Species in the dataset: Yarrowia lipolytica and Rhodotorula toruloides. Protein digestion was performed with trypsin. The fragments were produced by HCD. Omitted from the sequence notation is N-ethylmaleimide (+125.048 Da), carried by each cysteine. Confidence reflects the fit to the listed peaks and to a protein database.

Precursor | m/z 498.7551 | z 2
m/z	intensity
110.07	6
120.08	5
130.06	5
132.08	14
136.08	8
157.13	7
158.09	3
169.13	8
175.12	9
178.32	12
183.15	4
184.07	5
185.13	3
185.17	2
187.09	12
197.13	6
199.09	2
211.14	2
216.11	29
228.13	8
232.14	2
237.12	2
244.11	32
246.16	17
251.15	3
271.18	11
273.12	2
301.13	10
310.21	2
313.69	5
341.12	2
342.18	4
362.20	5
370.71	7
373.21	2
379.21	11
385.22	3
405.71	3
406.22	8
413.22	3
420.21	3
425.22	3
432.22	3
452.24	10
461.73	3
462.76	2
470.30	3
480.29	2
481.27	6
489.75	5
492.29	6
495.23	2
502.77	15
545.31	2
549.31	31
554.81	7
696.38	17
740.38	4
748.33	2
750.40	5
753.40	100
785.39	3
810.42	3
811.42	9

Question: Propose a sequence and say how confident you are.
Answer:
1) GWGFGLFGR (0.99)

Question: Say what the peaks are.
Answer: 120.08 = F immonium, 158.09 = y1-NH3, 175.12 = y1, 216.11 = a2, 232.14 = y2, 244.11 = b2, 301.13 = b3, 379.21 = y3, 461.73 = y8-NH3²⁺, 489.75 = precursor-H2O²⁺, 492.29 = y4, 549.31 = y5, 696.38 = y6, 753.40 = y7